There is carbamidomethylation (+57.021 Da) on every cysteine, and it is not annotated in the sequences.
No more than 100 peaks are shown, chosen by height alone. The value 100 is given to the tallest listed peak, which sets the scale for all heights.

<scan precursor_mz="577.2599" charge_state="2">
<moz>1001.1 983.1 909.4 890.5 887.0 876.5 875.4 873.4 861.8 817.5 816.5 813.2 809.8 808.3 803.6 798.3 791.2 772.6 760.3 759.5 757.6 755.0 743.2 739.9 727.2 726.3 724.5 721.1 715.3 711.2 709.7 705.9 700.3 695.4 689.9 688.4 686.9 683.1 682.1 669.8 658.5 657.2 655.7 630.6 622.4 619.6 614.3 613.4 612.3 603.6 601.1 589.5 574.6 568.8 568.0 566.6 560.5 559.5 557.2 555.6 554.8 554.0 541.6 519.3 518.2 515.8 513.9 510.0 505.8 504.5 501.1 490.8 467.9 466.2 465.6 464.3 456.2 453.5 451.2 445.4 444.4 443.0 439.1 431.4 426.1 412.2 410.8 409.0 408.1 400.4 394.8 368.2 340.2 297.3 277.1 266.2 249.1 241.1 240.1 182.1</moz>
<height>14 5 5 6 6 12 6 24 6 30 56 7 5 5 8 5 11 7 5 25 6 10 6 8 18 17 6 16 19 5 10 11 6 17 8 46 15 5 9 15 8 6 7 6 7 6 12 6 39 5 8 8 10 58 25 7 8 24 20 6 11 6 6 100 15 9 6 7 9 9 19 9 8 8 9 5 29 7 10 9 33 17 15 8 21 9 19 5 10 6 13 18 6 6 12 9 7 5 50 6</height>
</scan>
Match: S[+79.9663]LGGAEDPLSK
Estimated probability: 99%
Modifications: phosphorylation on S1
Elemental formula: C45H77N12O21P
Calculated mass: 1152.5064 Da
Precursor mass error: -1.0 ppm
Backbone bonds with an ion: 6 of 10
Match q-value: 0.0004
Precursor neutral mass: 1152.505 Da
Peaks accounted for:
ion	m/z
y8	816.5
b3-98	240.1
y6	688.4
b7-98	612.3
y4	444.4
y8 iso1	817.5
y7	759.5
y5	559.5
y9	873.4
b5-98	368.2
y4 iso1	445.4
y5 iso1	560.5
b5	466.2
b4-98	297.3
b7-98 iso1	613.4
b10-98	909.4
y7 iso1	760.3

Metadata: Experimental condition: organism: Chlamydomonas reinhardtii; material: cells; medium: photoautotrophic, nitrogen-deficient, air with 5% CO2. Protease: trypsin. Mass spectrometer used: LTQ Orbitrap. Low-resolution MS/MS; allow 0.5 m/z on fragment masses.